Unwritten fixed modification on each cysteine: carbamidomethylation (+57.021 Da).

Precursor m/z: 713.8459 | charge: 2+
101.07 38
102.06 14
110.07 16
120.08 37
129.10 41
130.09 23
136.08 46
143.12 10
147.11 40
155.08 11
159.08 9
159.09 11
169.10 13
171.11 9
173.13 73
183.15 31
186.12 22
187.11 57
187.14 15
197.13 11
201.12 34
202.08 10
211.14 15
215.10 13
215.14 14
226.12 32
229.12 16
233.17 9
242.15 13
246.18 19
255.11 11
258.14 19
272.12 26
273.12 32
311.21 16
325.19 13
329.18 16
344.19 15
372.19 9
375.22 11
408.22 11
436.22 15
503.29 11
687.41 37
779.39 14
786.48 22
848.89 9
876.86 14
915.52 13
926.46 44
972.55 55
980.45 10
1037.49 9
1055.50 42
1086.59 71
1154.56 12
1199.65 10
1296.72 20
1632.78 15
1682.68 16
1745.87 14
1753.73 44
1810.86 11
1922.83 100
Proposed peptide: ASNVEFFQEVEK
Confidence: 0.99
Modifications: none
Elemental formula: C64H95N15O22
Theoretical neutral mass: 1425.6776 Da
Precursor mass error: -0.3 ppm
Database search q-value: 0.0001
Protein: Plexin-B2a isoform X1 (plxnb2a.1, A0AC58J7C8)
Position in protein: 1068-1079
Order not fixed by the main ion series: A1-S2, F7-E9, V10-E11
Assigned peaks:
101.07 38 immonium Q
102.06 14 immonium E
110.07 16 unknown
120.08 37 immonium F
129.10 41 y(1)-H2O
130.09 23 y(1)-NH3
136.08 46 unknown
143.12 10 unknown
147.11 40 y(1)
155.08 11 unknown
159.08 9 b(2)
159.09 11 unknown
169.10 13 unknown
171.11 9 unknown
173.13 73 unknown
183.15 31 unknown
186.12 22 unknown
187.11 57 unknown
187.14 15 unknown
197.13 11 unknown
201.12 34 unknown
202.08 10 unknown
211.14 15 unknown
215.10 13 unknown
215.14 14 unknown
226.12 32 unknown
229.12 16 unknown
233.17 9 unknown
242.15 13 unknown
246.18 19 unknown
255.11 11 b(3)-H2O
258.14 19 y(2)-H2O
272.12 26 unknown
273.12 32 b(3)
311.21 16 unknown
325.19 13 unknown
329.18 16 unknown
344.19 15 a(4)
372.19 9 b(4)
375.22 11 y(3)
408.22 11 unknown
436.22 15 unknown
503.29 11 unknown
687.41 37 unknown
779.39 14 y(6)
786.48 22 unknown
848.89 9 unknown
876.86 14 unknown
915.52 13 unknown
926.46 44 y(7)
972.55 55 unknown
980.45 10 unknown
1037.49 9 y(8)-H2O
1055.50 42 y(8)
1086.59 71 unknown
1154.56 12 y(9)
1199.65 10 unknown
1296.72 20 unknown
1632.78 15 unknown
1682.68 16 unknown
1745.87 14 unknown
1753.73 44 unknown
1810.86 11 unknown
1922.83 100 unknown

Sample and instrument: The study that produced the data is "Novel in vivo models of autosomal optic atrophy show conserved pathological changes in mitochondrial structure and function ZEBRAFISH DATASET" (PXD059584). The sample was taken from Danio rerio. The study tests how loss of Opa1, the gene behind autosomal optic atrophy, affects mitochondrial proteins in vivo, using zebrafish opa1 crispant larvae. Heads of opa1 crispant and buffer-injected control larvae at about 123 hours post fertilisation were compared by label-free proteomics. The sample: material: larval heads. Proteins were subjected to digestion with trypsin. Data acquired on Q Exactive. Peaks come from MaxQuant's processed lists, in which most multiply charged fragments are given as 1+.